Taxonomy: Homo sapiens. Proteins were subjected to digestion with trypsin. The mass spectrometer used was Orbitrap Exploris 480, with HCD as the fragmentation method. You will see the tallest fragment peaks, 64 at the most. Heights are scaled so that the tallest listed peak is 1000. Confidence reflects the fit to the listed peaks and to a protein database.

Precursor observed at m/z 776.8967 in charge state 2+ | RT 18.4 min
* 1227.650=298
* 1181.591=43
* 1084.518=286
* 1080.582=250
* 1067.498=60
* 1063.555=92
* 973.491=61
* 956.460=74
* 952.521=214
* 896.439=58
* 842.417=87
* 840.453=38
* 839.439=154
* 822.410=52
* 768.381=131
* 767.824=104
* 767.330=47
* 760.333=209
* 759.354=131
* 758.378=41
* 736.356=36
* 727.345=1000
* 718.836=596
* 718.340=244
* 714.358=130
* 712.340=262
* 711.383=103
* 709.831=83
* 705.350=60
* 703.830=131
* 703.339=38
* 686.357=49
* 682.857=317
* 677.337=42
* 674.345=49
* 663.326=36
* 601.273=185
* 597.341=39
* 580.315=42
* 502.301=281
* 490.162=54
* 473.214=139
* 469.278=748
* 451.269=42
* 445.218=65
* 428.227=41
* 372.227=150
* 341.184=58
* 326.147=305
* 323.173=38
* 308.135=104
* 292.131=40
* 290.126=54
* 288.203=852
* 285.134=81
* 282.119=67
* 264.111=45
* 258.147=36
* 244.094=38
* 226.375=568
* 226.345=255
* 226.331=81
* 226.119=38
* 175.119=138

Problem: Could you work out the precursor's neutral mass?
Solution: Subtract 1.00728 from the m/z and multiply the result by 2: 1551.779 Da.

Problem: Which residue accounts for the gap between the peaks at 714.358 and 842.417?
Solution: Observed 128.059, residue mass 128.059, matched to glutamine (Q).

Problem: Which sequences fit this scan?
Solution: STHFQLQNQPPQK
Chance of being right: 99%
Runners-up: nothing close

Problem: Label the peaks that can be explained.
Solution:
internal QP	226.12
y2-NH3	258.15
internal HF	285.13
b3-H2O	308.14
internal QPP	323.17
b3	326.15
y3	372.23
a4	445.22
y4-H2O	451.27
y4	469.28
b4	473.21
y5-NH3	580.32
y5	597.34
b5	601.27
y11-NH3²⁺	674.35
y11²⁺	682.86
y6	711.38
b6	714.36
precursor-NH3²⁺	768.38
y7-NH3	822.41
y7	839.44
b7	842.42
y8	952.52
b8	956.46
y9-NH3	1063.56
b9-NH3	1067.50
y9	1080.58
b9	1084.52
y10	1227.65

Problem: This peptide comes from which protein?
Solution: Retinoic acid-induced protein 3 (GPRC5A, Q8NFJ5), residues 321 to 333.